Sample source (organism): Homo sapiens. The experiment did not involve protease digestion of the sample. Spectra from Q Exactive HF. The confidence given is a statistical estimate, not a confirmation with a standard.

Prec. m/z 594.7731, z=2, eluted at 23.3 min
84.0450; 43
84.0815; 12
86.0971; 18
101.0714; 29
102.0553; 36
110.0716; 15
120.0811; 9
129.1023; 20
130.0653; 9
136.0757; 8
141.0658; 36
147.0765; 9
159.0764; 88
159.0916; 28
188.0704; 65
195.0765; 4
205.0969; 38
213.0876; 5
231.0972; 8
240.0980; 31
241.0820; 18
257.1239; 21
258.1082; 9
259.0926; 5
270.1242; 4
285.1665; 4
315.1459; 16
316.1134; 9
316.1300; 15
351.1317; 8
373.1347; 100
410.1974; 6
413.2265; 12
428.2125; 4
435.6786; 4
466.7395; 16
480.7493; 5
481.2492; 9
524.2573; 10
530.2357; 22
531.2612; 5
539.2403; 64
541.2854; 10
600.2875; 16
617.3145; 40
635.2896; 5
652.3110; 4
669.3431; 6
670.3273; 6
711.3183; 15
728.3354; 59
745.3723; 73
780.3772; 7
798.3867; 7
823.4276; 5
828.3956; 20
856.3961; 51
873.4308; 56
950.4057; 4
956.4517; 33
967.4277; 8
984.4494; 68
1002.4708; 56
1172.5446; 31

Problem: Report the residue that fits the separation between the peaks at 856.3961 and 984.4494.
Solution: That is a gap of 128.0533, so it matches glutamine (Q) (residue mass 128.0586).

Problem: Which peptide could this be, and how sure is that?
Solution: GEEQQRQQW
Match probability: 0.99
Could also be: n/a

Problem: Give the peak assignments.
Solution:
205.0969: y1
617.3145: y4
745.3723: y5
873.4308: y6
1002.4708: y7
316.1134: b3
728.3354: b6
856.3961: b7
984.4494: b8
315.1459: y2-H2O
316.1300: y2-NH3
600.2875: y4-NH3
967.4277: b8-NH3
159.0764: a2
828.3956: a7
956.4517: a8
231.0972: int(EE-CO)
240.0980: int(EQ-H2O)
241.0820: int(EE-H2O)
257.1239: int(QQ)
258.1082: int(EQ)
259.0926: int(EE)
285.1665: int(QR)
413.2265: int(QQR)
541.2854: int(QQRQ)
84.0450: imm E-H2O
101.0714: imm Q
102.0553: imm E
159.0916: imm W

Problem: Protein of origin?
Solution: Probable E3 ubiquitin-protein ligase IRF2BPL (IRF2BPL, Q9H1B7), residues 561 to 569.

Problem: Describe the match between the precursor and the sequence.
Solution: Expected m/z 594.7733; deviation -0.3 ppm.

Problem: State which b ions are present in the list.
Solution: b3, b6, b7 and b8.

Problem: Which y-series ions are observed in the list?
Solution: y1, y4, y5, y6 and y7.